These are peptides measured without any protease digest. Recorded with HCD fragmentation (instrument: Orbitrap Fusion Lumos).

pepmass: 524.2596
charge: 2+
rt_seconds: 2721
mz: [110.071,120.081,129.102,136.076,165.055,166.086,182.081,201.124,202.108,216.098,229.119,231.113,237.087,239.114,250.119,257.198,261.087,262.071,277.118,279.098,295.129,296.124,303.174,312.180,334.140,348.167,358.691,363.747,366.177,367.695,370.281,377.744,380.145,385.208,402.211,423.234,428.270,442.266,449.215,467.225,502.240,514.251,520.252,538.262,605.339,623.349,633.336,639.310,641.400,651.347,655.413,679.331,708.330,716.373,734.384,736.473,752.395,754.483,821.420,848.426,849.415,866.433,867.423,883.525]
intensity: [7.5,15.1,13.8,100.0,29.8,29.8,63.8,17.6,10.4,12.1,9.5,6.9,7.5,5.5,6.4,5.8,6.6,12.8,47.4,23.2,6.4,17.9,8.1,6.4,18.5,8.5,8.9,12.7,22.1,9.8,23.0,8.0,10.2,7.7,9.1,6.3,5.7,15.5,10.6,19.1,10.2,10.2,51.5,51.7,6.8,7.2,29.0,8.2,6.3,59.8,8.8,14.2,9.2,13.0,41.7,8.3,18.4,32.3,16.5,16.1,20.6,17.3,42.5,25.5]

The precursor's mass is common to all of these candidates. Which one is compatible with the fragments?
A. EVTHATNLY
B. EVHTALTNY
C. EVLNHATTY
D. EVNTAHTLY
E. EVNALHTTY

B, that is, EVHTALTNY.

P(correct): 99%
What each peak is:
182.081,y(1)
296.124,y(2)
229.119,b(2)
366.177,b(3)
467.225,b(4)
538.262,b(5)
651.347,b(6)
752.395,b(7)
866.433,b(8)
279.098,y(2)-NH3
380.145,y(3)-NH3
348.167,b(3)-H2O
449.215,b(4)-H2O
520.252,b(5)-H2O
633.336,b(6)-H2O
734.384,b(7)-H2O
367.695,b(7)-H2O++
848.426,b(8)-H2O
849.415,b(8)-NH3
201.124,a(2)
623.349,a(6)
216.098,TN internal
239.114,HT internal
423.234,HTAL internal
110.071,Imm-H
136.076,Imm-Y
Looks chimeric with: KKIPSTVEF, 2+, precursor 524.81. Ions: y(1) 166.086, b(2) 257.198, y(2) 295.129, b(3) 370.281, b(6) 655.413, y(6) 679.331, b(7) 754.483, b(8) 883.525